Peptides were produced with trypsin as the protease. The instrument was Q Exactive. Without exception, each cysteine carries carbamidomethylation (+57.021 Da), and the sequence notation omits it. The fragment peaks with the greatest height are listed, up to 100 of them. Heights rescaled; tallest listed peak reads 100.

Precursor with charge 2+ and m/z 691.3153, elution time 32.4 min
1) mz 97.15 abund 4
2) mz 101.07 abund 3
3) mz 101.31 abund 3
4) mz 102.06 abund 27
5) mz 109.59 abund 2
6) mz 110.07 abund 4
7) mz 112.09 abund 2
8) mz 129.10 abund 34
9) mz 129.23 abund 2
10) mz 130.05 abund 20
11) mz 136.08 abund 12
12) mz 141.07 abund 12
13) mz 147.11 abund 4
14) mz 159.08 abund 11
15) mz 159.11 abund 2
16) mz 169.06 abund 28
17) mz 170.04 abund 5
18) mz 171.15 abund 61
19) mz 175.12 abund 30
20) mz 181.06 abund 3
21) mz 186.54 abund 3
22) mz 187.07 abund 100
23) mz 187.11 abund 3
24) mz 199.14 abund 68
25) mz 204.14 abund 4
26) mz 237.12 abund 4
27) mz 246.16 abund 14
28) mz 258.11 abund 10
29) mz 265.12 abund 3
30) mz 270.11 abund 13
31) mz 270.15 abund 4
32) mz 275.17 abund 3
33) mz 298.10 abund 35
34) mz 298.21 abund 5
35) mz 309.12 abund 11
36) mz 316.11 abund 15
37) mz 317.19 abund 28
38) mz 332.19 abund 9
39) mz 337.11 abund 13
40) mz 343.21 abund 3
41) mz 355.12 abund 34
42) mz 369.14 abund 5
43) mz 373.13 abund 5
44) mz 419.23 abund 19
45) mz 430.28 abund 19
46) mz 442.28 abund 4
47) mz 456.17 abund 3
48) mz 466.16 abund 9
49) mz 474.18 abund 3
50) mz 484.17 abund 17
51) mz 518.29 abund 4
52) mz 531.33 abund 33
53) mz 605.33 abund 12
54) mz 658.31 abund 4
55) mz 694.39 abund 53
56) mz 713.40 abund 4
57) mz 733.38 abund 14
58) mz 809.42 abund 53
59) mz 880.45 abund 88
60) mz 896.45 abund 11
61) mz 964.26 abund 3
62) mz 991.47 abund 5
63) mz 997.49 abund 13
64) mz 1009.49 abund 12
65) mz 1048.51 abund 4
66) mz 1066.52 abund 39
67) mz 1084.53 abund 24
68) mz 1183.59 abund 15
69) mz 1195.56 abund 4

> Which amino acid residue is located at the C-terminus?
Arginine, symbol R.

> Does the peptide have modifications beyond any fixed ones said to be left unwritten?
No, none.

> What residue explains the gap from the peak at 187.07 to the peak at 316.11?
Taking the difference yields 129.04, in agreement with glutamate (E), residue mass 129.04.

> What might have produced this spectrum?
EGEGEADYTLAAR, 0.99

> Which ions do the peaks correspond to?
a1 102.06, immonium R-NH3 112.09, immonium Y 136.08, a2 159.08, b2-H2O 169.06, y1 175.12, b2 187.07, internal-YT-CO 237.12, y2 246.16, internal-GEA 258.11, internal-YT 265.12, b3-H2O 298.10, b3 316.11, y3 317.19, b4-H2O 355.12, b4 373.13, y4 430.28, b5-H2O 484.17, y5 531.33, y6 694.39, y7 809.42, y8 880.45, y9 1009.49, y10-H2O 1048.51, y10 1066.52, y11 1195.56
Probable second peptide in the scan: VVVSTYQSVSGAGK (2+), giving y1 147.11, b2 199.14, y2 204.14, y3 275.17, b3 298.21, y4 332.19, y5 419.23, y6 518.29, y7 605.33, y8 733.38, y9 896.45, y10 997.49, y11 1084.53, y12 1183.59